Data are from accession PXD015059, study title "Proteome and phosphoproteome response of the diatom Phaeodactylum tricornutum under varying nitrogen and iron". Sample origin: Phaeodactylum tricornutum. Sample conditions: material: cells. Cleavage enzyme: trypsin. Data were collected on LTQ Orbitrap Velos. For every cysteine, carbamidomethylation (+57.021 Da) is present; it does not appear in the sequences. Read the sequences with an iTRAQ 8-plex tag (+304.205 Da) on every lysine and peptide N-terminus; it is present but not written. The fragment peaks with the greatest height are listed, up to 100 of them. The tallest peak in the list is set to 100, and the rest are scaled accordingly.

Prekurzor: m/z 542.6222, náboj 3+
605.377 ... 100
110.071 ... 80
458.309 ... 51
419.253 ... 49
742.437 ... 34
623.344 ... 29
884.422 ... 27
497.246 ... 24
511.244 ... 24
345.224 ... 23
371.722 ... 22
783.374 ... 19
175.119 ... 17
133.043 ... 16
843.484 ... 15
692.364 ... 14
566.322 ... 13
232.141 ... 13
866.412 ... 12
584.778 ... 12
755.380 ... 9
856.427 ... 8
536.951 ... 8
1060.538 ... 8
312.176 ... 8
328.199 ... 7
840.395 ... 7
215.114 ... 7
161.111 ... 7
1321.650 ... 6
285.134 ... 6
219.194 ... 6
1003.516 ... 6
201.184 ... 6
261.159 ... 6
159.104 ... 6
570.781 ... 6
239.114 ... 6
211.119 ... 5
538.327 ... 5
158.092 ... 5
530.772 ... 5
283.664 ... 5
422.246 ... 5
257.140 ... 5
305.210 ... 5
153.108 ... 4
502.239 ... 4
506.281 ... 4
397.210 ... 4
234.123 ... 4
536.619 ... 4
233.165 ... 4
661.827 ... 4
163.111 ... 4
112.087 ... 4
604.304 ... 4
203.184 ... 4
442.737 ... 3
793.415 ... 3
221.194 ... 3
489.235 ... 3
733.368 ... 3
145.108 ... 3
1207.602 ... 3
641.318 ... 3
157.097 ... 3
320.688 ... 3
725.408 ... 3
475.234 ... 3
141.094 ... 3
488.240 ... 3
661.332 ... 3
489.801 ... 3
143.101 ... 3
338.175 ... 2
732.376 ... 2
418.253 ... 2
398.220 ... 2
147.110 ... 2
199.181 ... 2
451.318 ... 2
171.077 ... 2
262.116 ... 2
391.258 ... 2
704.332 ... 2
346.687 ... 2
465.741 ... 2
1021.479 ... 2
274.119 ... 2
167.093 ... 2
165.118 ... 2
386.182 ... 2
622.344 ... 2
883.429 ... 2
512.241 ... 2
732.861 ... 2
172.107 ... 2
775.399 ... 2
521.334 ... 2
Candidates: {"NFGCTHFIIGR": 0.99}
Mods: only the fixed ones
Formula: C66[13C]7H112N21[15N]O18S
Error: -0.2 ppm
Explained intensity: 77%
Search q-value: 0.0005
Observed mass: 1624.845 Da
Residues the ladder does not order: none
Peak identities: {"175.119": "y1", "232.141": "y2", "345.224": "y3", "458.309": "y4", "605.377": "y5", "742.437": "y6", "371.722": "y6 2+", "843.484": "y7", "422.246": "y7 2+", "1003.516": "y8", "1060.538": "y9", "530.772": "y9 2+", "1207.602": "y10", "604.304": "y10 2+", "419.253": "b1", "566.322": "b2", "623.344": "b3", "783.374": "b4", "884.422": "b5", "1021.479": "b6", "511.244": "b6 2+", "584.778": "b7 2+", "641.318": "b8 2+", "158.092": "y1-NH3", "215.114": "y2-NH3", "328.199": "y3-NH3", "725.408": "y6-NH3", "866.412": "b5-H2O", "502.239": "b6-H2O 2+", "391.258": "a1", "538.327": "a2", "755.380": "a4", "856.427": "a5", "536.619": "precursor-H2O 3+", "536.951": "precursor-NH3 3+", "211.119": "int TH-CO", "233.165": "int FI-CO", "239.114": "int TH", "257.140": "int HF-CO", "261.159": "int FI", "285.134": "int HF", "386.182": "int THF", "398.220": "int HFI", "110.071": "H immonium", "112.087": "R-NH3 immonium", "133.043": "C(cam) immonium", "305.210": "intact tag"}